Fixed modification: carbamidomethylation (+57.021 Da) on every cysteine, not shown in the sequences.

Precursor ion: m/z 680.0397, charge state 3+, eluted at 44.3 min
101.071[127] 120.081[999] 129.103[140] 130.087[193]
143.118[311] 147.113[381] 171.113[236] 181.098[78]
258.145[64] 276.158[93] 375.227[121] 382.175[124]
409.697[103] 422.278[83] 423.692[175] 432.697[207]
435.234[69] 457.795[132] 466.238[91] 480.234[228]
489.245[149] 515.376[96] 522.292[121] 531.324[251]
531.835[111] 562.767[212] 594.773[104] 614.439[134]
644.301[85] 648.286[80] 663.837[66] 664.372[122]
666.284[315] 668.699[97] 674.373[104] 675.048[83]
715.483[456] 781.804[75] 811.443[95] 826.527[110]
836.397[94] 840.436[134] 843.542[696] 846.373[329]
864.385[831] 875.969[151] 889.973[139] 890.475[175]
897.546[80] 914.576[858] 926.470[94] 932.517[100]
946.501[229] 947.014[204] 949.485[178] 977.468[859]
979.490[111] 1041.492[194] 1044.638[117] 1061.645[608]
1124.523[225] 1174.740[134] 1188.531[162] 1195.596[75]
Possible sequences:
- DGRSYSPTLFAQTVRVLK: secure, 99%
Formula: C91H148N26O27; Calculated monoisotopic mass: 2037.1007 Da; Explained intensity: 75%; Neutral mass: 2037.097 Da
Ions assigned: 101.071 (imm(Q)), 120.081 (imm(F)), 129.103 (y1-H2O), 130.087 (y1-NH3), 147.113 (y1), 382.175 (b7 2+), 422.278 (y7 2+), 423.692 (b8-H2O 2+), 432.697 (b8 2+), 457.795 (y8 2+), 480.234 (b9-H2O 2+), 489.245 (b9 2+), 515.376 (y4), 531.324 (y9 2+), 562.767 (b10 2+), 614.439 (y5), 648.286 (b6-H2O), 666.284 (b6), 674.373 (parent-NH3 3+), 715.483 (y6), 826.527 (y7-NH3), 840.436 (b15 2+), 843.542 (y7), 846.373 (b8-H2O), 864.385 (b8), 889.973 (b16 2+), 890.475 (b16 2+ isotope), 897.546 (y8-NH3), 914.576 (y8), 946.501 (b17 2+), 977.468 (b9), 1044.638 (y9-NH3), 1061.645 (y9), 1124.523 (b10), 1174.740 (y10), 1195.596 (b11)

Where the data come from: The sample analysed here came from Homo sapiens. Protease used: trypsin. Dissociation method: HCD.